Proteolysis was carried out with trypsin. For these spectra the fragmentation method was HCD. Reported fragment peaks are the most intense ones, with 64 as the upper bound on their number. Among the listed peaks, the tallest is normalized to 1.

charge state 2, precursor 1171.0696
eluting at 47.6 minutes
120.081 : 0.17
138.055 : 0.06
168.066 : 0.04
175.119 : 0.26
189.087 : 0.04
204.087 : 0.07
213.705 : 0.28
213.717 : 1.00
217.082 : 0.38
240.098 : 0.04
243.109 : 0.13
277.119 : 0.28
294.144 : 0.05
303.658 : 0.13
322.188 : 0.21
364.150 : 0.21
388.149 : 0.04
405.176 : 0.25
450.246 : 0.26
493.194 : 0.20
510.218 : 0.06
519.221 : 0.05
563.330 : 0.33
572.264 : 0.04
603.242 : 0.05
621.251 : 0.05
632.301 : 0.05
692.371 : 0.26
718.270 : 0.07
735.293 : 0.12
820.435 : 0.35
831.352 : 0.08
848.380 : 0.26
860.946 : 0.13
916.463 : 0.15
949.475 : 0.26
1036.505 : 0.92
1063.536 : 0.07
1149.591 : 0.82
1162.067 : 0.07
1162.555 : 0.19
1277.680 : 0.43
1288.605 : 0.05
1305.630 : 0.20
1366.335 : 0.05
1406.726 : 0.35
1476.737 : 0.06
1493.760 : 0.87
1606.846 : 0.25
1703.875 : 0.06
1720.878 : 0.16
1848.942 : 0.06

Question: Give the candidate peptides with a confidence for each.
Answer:
* SEFEQNLSEKLSEQELQFR: secure, 99%

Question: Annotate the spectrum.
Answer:
- F immonium, 120.081
- y1, 175.119
- a2, 189.087
- b2, 217.082
- internal QN, 243.109
- internal EF, 277.119
- y2, 322.188
- b3, 364.150
- internal FEQ, 405.176
- y3, 450.246
- b4, 493.194
- internal FEQN, 519.221
- y4, 563.330
- b5-H2O, 603.242
- b5, 621.251
- y5, 692.371
- b6-NH3, 718.270
- b6, 735.293
- y6, 820.435
- b7-NH3, 831.352
- b7, 848.380
- y14²⁺, 860.946
- y15-NH3²⁺, 916.463
- y7, 949.475
- y8, 1036.505
- y9, 1149.591
- precursor-H2O²⁺, 1162.067
- precursor-NH3²⁺, 1162.555
- y10, 1277.680
- b11-NH3, 1288.605
- b11, 1305.630
- y11, 1406.726
- y12-NH3, 1476.737
- y12, 1493.760
- y13, 1606.846
- y14, 1720.878
- y15, 1848.942

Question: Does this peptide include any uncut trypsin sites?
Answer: 1 found, after K10.